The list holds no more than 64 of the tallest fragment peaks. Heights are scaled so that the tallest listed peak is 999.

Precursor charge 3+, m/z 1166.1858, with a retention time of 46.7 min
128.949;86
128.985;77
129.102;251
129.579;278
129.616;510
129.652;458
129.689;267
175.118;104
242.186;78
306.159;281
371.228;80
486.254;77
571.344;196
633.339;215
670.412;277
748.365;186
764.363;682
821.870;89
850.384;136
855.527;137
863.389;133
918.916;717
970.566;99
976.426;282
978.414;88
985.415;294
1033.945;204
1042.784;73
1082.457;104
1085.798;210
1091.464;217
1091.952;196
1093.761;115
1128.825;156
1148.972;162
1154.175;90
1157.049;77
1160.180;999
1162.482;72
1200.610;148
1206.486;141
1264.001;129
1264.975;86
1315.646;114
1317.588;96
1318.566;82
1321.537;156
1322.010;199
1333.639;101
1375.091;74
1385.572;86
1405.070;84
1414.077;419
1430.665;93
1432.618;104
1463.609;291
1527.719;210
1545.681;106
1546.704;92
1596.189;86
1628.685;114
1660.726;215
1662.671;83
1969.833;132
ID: IKETVVGKDDDDDDDHGDGHGGLKDDDVVEMR
Certainty: 0.99
Modifications: none
Elemental formula: C141H222N42O60S
Calculated monoisotopic mass: 3495.5332 Da
Error: +0.7 ppm
Order not shown by the fragments: I1-K2, T4-V5, G19-H20, G21-K24, V28-E30
Annotated peaks:
| m/z | ion |
|---|---|
| 175.12 | y1 |
| 242.19 | b2 |
| 306.16 | y2 |
| 371.23 | b3 |
| 571.34 | b5 |
| 633.34 | y5 |
| 670.41 | b6 |
| 748.37 | y6 |
| 764.36 | y14^2 |
| 821.87 | y15^2 |
| 850.38 | y16^2 |
| 855.53 | b8 |
| 863.39 | y7 |
| 918.92 | y17^2 |
| 970.57 | b9 |
| 976.43 | y18^2 |
| 978.41 | y8 |
| 985.42 | b18^2 |
| 1033.95 | y19^2 |
| 1082.46 | b20^2 |
| 1091.46 | y20^2 |
| 1148.97 | y21^2 |
| 1160.18 | precursor-H2O^3 |
| 1200.61 | b11 |
| 1206.49 | y22^2 |
| 1264.00 | y23^2 |
| 1315.65 | b12 |
| 1317.59 | b25^2 |
| 1333.64 | y12 |
| 1375.09 | b26^2 |
| 1385.57 | y25^2 |
| 1405.07 | y26-H2O^2 |
| 1414.08 | y26^2 |
| 1430.67 | b13 |
| 1432.62 | b27^2 |
| 1463.61 | y27^2 |
| 1527.72 | y14 |
| 1545.68 | b14 |
| 1596.19 | b30^2 |
| 1660.73 | b15 |
| 1969.83 | b18 |

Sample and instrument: Conditions of this sample: material: tempeh; extract: SDS lysate, S-Trap tryptic peptides. The proteins had been digested by trypsin. For these measurements the instrument was Orbitrap Exploris 480 and fragmentation was done by HCD.